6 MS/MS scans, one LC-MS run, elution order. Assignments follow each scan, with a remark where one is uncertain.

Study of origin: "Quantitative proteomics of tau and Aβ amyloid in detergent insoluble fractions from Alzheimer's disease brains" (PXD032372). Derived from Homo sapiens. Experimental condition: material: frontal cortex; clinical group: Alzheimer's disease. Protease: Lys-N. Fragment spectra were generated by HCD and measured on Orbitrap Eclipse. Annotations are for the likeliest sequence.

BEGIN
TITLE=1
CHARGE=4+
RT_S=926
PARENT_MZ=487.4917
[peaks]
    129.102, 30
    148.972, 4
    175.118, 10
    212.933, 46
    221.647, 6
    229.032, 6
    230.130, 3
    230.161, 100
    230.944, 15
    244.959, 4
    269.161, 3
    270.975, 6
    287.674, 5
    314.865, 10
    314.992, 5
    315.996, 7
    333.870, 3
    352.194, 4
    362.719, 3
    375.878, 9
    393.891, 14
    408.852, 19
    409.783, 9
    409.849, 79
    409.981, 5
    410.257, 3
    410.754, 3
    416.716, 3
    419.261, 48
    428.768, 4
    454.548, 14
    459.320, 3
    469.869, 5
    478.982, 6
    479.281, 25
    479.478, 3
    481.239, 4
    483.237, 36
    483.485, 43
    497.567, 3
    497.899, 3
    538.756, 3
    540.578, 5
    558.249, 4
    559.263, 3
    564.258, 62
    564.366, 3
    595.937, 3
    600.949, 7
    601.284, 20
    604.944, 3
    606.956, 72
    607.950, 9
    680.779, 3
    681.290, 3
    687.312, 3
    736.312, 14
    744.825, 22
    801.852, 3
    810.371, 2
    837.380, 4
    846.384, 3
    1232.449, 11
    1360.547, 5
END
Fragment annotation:
- 129.102: b2^2+
- 175.118: y1
- 221.647: y3-NH3^2+
- 230.161: y3^2+
- 287.674: y4^2+
- 352.194: y5^2+
- 416.716: y6^2+
- 454.548: y10^3+
- 481.239: y7^2+
- 483.237: precursor-NH3^4+
- 483.485: precursor-NH3^4+ isotope
- 497.567: y11^3+
- 497.899: y11^3+ isotope
- 538.756: y8^2+
- 540.578: y12^3+
- 564.258: y13^3+
- 606.956: y14^3+
- 687.312: b11^2+
- 736.312: b12-NH3^2+
- 744.825: b12^2+
- 801.852: y12-NH3^2+
- 810.371: y12^2+
Peptide call: KKAEEERDEEEDKRR, 99%

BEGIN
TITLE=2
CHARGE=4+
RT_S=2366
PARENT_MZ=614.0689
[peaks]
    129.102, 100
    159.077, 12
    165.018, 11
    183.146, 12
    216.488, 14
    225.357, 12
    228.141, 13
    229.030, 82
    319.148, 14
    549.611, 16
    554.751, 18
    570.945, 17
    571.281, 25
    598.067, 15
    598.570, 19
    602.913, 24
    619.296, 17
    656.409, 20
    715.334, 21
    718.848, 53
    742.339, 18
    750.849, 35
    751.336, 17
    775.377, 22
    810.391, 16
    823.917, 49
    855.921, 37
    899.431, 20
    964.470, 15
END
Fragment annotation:
- 570.945: y14^3+
- 571.281: y14^3+ isotope
- 598.067: precursor-CH4SO^4+
- 656.409: b6
- 715.334: y11^2+
- 718.848: y12-CH4SO^2+
- 742.339: y12-NH3^2+
- 750.849: y12^2+
- 823.917: y14-CH4SO^2+
- 855.921: y14^2+
- 899.431: y15^2+
Peptide call: KGQLTKSPLAQM(ox)EEERREHVA, 60% or something else, 40%

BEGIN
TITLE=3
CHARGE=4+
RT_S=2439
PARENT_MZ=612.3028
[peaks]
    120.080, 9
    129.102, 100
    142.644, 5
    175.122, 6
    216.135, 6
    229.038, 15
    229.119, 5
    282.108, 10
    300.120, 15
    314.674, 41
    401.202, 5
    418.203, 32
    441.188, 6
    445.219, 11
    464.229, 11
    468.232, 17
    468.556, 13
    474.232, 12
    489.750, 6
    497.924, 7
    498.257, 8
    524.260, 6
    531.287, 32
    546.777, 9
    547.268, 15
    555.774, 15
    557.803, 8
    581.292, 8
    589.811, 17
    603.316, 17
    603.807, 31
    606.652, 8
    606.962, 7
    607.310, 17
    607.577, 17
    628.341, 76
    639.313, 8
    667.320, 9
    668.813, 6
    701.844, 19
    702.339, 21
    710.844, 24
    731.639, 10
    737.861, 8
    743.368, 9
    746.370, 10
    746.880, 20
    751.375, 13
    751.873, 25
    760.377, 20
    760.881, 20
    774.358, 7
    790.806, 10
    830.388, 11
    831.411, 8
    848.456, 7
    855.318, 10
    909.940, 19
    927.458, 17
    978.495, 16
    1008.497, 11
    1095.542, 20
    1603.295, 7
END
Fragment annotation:
- 120.080: imm. F
- 282.108: int. PSD-H2O
- 300.120: int. PSD
- 314.674: y6^2+
- 418.203: y4
- 445.219: b12^3+
- 464.229: y9^2+
- 474.232: b13^3+
- 531.287: y5
- 606.962: b17^3+
- 628.341: y6
- 639.313: b18^3+
- 667.320: b12^2+
- 701.844: b13-H2O^2+
- 702.339: b13-NH3^2+
- 710.844: b13^2+
- 743.368: y7
- 746.370: y15-H2O^2+
- 751.375: b14-H2O^2+
- 751.873: b14-NH3^2+
- 760.377: b14^2+
- 760.881: b14^2+ isotope
- 830.388: y8
- 909.940: b17^2+
- 927.458: y9
- 1008.497: y10-H2O
- 1095.542: y11-H2O
Peptide call: KTTRTFSDTTHGSVPSDPLGRAD, 90%

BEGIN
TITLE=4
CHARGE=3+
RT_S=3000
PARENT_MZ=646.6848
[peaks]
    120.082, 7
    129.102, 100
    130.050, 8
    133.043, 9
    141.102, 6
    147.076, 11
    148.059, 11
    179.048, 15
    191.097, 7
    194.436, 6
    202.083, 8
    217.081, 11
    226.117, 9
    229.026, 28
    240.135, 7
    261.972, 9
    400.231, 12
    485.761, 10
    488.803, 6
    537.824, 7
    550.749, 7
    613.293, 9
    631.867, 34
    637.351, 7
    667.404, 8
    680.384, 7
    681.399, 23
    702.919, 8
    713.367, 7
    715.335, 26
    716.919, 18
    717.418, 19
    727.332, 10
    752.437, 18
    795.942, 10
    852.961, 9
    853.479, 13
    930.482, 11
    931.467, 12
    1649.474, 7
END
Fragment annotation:
- 202.083: int. SGG
- 217.081: y2-NH3
- 240.135: b2-H2O
- 631.867: b11^2+
- 681.399: b12^2+
- 716.919: b13^2+
- 717.418: b13^2+ isotope
- 752.437: b14^2+
- 795.942: b15^2+
- 852.961: b17^2+
Peptide call: KEAPLQRLTPQVAASGGQS, 90%

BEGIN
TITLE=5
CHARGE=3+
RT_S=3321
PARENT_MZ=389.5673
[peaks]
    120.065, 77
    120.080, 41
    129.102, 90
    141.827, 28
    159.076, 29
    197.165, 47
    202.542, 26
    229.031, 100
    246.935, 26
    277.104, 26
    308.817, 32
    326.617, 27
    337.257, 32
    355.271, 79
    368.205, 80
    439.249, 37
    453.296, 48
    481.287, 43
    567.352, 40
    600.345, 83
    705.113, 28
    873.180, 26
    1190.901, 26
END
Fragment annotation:
- 120.065: y1
- 337.257: b3-H2O
- 355.271: b3
- 368.205: int. PRN
- 481.287: int. PRNL
- 567.352: b5
- 600.345: y5
Peptide call: KLIPDPRNLT, 90%

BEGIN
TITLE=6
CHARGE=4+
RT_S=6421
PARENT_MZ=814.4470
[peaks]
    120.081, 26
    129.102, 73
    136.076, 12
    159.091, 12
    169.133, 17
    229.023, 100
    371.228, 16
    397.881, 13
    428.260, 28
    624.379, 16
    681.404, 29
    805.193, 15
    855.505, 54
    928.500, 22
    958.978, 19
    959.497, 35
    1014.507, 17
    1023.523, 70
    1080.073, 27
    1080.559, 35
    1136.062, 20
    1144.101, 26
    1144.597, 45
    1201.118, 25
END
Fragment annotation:
- 120.081: imm. F
- 136.076: imm. Y
- 159.091: imm. W
- 371.228: b3
- 428.260: y8^2+
- 681.404: b6
- 855.505: y8
- 958.978: b16^2+
- 1014.507: b17-H2O^2+
- 1023.523: b17^2+
- 1080.073: b18^2+
- 1144.101: b19^2+
- 1144.597: b19^2+ isotope
Peptide call: KELPVNAQNYVRFIEDELQIPVKWIGVG, 90%